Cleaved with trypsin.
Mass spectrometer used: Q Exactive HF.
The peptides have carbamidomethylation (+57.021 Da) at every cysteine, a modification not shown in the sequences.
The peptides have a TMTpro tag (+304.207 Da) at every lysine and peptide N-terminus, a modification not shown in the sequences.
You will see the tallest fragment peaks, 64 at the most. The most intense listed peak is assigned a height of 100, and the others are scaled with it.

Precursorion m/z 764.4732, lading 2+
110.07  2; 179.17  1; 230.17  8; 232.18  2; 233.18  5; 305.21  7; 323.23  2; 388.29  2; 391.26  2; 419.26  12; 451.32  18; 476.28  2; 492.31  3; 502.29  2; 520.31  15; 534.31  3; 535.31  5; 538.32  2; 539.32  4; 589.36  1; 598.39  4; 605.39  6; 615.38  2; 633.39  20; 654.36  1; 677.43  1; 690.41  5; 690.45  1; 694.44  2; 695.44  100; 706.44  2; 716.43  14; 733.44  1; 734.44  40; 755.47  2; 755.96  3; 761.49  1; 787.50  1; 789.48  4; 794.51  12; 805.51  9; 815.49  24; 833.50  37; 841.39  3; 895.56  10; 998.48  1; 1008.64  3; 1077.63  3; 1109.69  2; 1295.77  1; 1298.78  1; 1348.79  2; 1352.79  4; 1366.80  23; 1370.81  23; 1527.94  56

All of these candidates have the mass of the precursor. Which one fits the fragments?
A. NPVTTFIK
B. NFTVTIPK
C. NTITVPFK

(C)

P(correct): 0.99
Peak labels: {"305.21": "whole tag", "391.26": "a1", "419.26": "b1", "451.32": "y1", "492.31": "a2", "502.29": "b2-H2O", "520.31": "b2", "598.39": "y2", "605.39": "a3", "615.38": "b3-H2O", "633.39": "b3", "677.43": "y3-H2O", "695.44": "y3", "706.44": "a4", "716.43": "b4-H2O", "734.44": "b4", "755.47": "precursor-H2O 2+", "755.96": "precursor-NH3 2+", "794.51": "y4", "805.51": "a5", "815.49": "b5-H2O", "833.50": "b5", "895.56": "y5", "1008.64": "y6", "1077.63": "b7", "1109.69": "y7", "1527.94": "precursor"}